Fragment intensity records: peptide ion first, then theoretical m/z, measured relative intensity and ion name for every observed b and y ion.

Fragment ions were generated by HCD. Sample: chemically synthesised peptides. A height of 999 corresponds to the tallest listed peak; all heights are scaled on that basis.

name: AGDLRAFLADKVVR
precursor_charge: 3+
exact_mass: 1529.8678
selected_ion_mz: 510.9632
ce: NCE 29
Product m/z  Relative     ion
======================================
175.12       399          y1
251.18       599          y4(2+)
274.19       399          y2
308.69       399          y5(2+)
344.21       599          y6(2+)
366.20       200          b7(2+)
373.26       999          y3
400.75       200          y7(2+)
422.74       200          b8(2+)
501.35       799          y4
616.38       999          y5
644.40       399          y11(2+)
687.41       799          y6
701.91       399          y12(2+)
730.42       799          y13(2+)
731.38       799          b7
844.47       599          b8
1030.53      399          b10

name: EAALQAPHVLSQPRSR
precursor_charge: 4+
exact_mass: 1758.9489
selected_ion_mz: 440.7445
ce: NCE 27
Product m/z  Relative     ion
======================================
201.09       55           b2
360.54       500          y9(3+)
365.70       37           y6(2+)
392.89       537          y10(3+)
416.57       518          y11(3+)
422.24       166          y7(2+)
459.26       481          y12(3+)
471.78       240          y8(2+)
496.95       518          y13(3+)
520.63       314          y14(3+)
540.31       222          y9(2+)
544.31       37           y15(3+)
588.83       999          y10(2+)
624.35       462          y11(2+)
688.38       259          y12(2+)

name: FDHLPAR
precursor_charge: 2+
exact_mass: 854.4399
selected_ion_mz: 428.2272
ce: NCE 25
Product m/z  Relative     ion
======================================
175.12       80           y1
263.10       40           b2
297.18       999          y5(2+)
343.21       729          y3
354.69       340          y6(2+)
400.16       360          b3
456.29       420          y4
513.25       110          b4
593.35       200          y5
708.38       60           y6

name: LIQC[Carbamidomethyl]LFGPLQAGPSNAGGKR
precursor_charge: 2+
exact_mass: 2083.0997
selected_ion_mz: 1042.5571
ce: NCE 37
Product m/z  Relative     ion
======================================
175.12       210          y1
227.18       170          b2
303.21       40           y2
355.23       320          b3
360.24       40           y3
417.26       130          y4
488.29       120          y5
515.26       270          b4
602.34       80           y6
626.84       40           y13(2+)
628.35       60           b5
655.35       30           y14(2+)
689.37       30           y7
728.89       20           y15(2+)
775.42       20           b6
786.42       250          y8
832.44       30           b7
843.44       579          y9
914.48       519          y10
1042.54      360          y11
1155.62      70           y12
1252.68      579          y13
1309.70      999          y14
1456.77      509          y15
1569.85      120          y16
1729.88      80           y17
1857.94      20           y18

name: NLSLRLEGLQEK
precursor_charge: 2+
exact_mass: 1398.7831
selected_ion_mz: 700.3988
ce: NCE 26
Product m/z  Relative     ion
======================================
147.11       619          y1
228.13       320          b2
276.16       919          y2
404.21       579          y3
517.30       909          y4
574.32       470          y5
586.84       999          y10(2+)
627.35       210          b11(2+)
643.38       909          y11(2+)
826.48       769          b7
996.58       839          b9
1124.64      749          b10
1172.66      659          y10
1253.68      729          b11

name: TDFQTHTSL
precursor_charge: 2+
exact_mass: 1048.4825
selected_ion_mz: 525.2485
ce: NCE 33
Product m/z  Relative     ion
======================================
110.07       140          Imm-H
132.10       150          y1
217.08       999          b2
219.13       170          y2
320.18       50           y3
364.15       80           b3
417.21       100          y7(2+)
457.24       380          y4
492.21       40           b4
558.29       470          y5
686.35       290          y6
730.32       130          b6
831.36       30           b7
833.42       659          y7
918.40       20           b8
948.44       210          y8

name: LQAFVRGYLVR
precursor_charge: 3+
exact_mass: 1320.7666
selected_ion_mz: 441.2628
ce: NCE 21
Product m/z  Relative     ion
======================================
242.15       140          b2
313.19       20           b3
431.77       20           y7(2+)
505.30       90           y8(2+)
540.82       999          y9(2+)
604.85       290          y10(2+)

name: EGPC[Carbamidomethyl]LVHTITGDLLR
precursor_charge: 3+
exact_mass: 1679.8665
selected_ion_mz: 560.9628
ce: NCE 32
Product m/z  Relative     ion
======================================
175.12       100          y1
187.07       20           b2
288.20       30           y2
337.70       30           y6(2+)
401.29       260          y3
513.29       450          y9(2+)
516.31       90           y4
562.82       130          y10(2+)
573.34       410          y5
619.37       180          y11(2+)
674.38       999          y6
699.38       280          y12(2+)
747.91       140          y13(2+)
776.42       50           y14(2+)
787.47       320          y7
888.51       490          y8
1025.57      160          y9
1124.64      30           y10

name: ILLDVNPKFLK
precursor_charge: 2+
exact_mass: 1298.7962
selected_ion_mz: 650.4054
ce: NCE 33
Product m/z  Relative     ion
======================================
147.11       150          y1
227.18       889          b2
260.20       80           y2
340.26       40           b3
373.73       20           y6(2+)
407.27       150          y3
423.27       80           y7(2+)
455.29       100          b4
480.78       80           y8(2+)
535.36       60           y4
537.32       230          y9(2+)
593.86       130          y10(2+)
632.41       699          y5
668.40       20           b6
746.46       350          y6
845.52       340          y7
960.55       699          y8
1040.61      60           b9
1073.64      999          y9
1153.70      20           b10
1186.72      170          y10

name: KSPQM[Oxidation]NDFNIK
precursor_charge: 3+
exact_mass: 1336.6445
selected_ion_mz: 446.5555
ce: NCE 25
Product m/z  Relative     ion
======================================
147.11       450          y1
157.10       40           b3(2+)
216.13       310          b2
221.13       250          b4(2+)
260.20       200          y2
261.16       30           y4(2+)
294.64       330          b5(2+)
313.19       90           b3
318.67       20           y5(2+)
351.67       50           b6(2+)
374.24       310          y3
375.69       30           y6(2+)
409.18       130          b7(2+)
441.25       999          b4
449.21       210          y7(2+)
513.24       70           y8(2+)
521.31       979          y4
561.77       360          y9(2+)
588.28       210          b5
596.28       40           b10(2+)
605.28       90           y10(2+)
636.34       639          y5
702.32       40           b6
750.38       869          y6
817.35       60           b7
897.41       110          y7
1078.46      30           b9

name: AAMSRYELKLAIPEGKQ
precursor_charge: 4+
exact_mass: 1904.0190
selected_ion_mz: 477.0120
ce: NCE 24
Product m/z  Relative     ion
======================================
143.08       160          b2
147.08       110          y1
275.17       10           y2
279.65       999          y5(2+)
332.19       120          y3
412.23       130          b11(3+)
449.92       40           b12(3+)
461.24       100          y4
515.63       10           y13(3+)
517.26       10           b5
525.77       20           b9(2+)
544.29       40           b15(3+)
544.64       20           y14(3+)
548.84       20           y10(2+)
558.29       769          y5
582.32       140          b10(2+)
588.32       480          y15(3+)
612.00       210          y16(3+)
617.83       529          b11(2+)
671.37       20           y6
674.38       230          b12(2+)
680.32       20           b6
742.41       20           y7
809.36       30           b7
855.49       10           y8
922.45       130          b8
1050.54      10           b9

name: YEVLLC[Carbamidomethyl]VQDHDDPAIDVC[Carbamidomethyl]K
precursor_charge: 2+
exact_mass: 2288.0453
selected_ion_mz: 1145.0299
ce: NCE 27
Product m/z  Relative     ion
======================================
293.11       180          b2
307.14       430          y2
392.18       320          b3
406.21       290          y3
505.27       170          b4
521.24       390          y4
618.35       110          b5
634.32       80           y5
756.34       50           y13(2+)
778.38       50           b6
802.41       999          y7
836.36       160          y14(2+)
892.90       190          y15(2+)
917.44       120          y8
942.43       90           b16(2+)
949.44       180          y16(2+)
998.98       160          y17(2+)
1032.47      120          y9
1169.53      150          y10
1257.59      40           b10
1284.55      160          y11
1372.62      70           b11
1412.61      170          y12
1487.65      549          b12
1511.68      130          y13
1655.74      100          b14
1671.71      180          y14
1768.82      170          b15
1784.79      80           y15
1883.85      100          b16
1982.92      60           b17